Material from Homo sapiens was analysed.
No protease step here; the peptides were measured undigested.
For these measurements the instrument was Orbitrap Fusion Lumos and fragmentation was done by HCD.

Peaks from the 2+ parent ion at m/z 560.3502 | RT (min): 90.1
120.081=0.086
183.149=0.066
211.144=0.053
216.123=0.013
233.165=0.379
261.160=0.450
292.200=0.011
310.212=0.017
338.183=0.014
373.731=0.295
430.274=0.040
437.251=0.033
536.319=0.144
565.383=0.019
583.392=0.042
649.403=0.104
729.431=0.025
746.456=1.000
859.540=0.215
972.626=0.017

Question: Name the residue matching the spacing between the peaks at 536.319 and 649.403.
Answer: Difference 113.084, in line with leucine or isoleucine (L/I) (residue mass 113.084).

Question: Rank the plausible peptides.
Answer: FLLPIVVRY 99%

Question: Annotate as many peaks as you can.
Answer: 120.08: imm(F), 183.15: internal LP-28, 211.14: internal LP, 233.17: a2, 261.16: b2, 310.21: internal PIV, 338.18: y2, 373.73: y6(2+), 430.27: y7(2+), 437.25: y3, 536.32: y4, 565.38: internal PIVVR, 649.40: y5, 729.43: y6-17, 746.46: y6, 859.54: y7, 972.63: y8

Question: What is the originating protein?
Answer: Serine/threonine-protein phosphatase 4 regulatory subunit 1 (PPP4R1, Q8TF05), residues 131 to 139.

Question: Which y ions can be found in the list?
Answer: y2, y3, y4, y5, y6, y7 and y8.